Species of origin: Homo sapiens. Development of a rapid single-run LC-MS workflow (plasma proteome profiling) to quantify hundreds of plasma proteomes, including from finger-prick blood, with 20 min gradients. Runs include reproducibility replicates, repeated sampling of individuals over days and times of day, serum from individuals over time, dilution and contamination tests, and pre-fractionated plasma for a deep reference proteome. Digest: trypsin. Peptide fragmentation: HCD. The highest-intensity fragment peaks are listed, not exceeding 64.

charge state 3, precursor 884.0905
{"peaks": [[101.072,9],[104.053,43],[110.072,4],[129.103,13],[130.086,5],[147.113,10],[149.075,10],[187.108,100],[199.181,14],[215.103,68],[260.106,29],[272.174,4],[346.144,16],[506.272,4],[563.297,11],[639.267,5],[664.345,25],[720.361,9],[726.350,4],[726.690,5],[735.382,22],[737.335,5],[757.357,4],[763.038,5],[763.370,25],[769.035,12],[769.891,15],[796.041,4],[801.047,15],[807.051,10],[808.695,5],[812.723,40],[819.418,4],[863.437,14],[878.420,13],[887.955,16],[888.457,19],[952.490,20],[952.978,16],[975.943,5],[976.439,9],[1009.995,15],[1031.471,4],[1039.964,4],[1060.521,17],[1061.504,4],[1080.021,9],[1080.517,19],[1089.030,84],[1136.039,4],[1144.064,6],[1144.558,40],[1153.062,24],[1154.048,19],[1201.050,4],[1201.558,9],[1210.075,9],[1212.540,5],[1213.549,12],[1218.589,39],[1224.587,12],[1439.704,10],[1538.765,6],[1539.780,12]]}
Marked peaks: y1 147.113 | y12 1439.704 | y12++ 720.361 | y13 1538.765 | y13++ 769.891 | y14++ 819.418 | y15++ 887.955 | y16++ 952.490 | y17++ 1009.995 | y18++ 1060.521 | y19++ 1089.030 | y20++ 1153.062 | y20+++ 769.035 | y21++ 1218.589 | y21+++ 812.723 | b2 215.103 | b3 346.144 | y1-H2O 129.103 | y1-NH3 130.086 | y19-H2O++ 1080.021 | y19-NH3++ 1080.517 | y20-H2O++ 1144.064 | y20-NH3++ 1144.558 | y21-NH3++ 1210.075 | a2 187.108 | parent-NH3+++ 878.420 | int(MQ) 260.106 | Imm-Q 101.072 | Imm-M 104.053 | Imm-H 110.072 | y15++ M+1 888.457
Peptide call: DVMQGTDEHVVC(cam)KVQHPN(deam)GNKEK
Match probability: 50%
Could also be: DVMQGTDEHVVC(cam)KVQ(deam)HPNGNKEK, probability 25%; DVMQGTDEHVVC(cam)KVQHPNGN(deam)KEK, probability 10%
Protein match: Immunoglobulin heavy constant mu (IGHM, P01871)
Location: 77-99
Protein's organism: Homo sapiens
Neutral mass: 2649.250 Da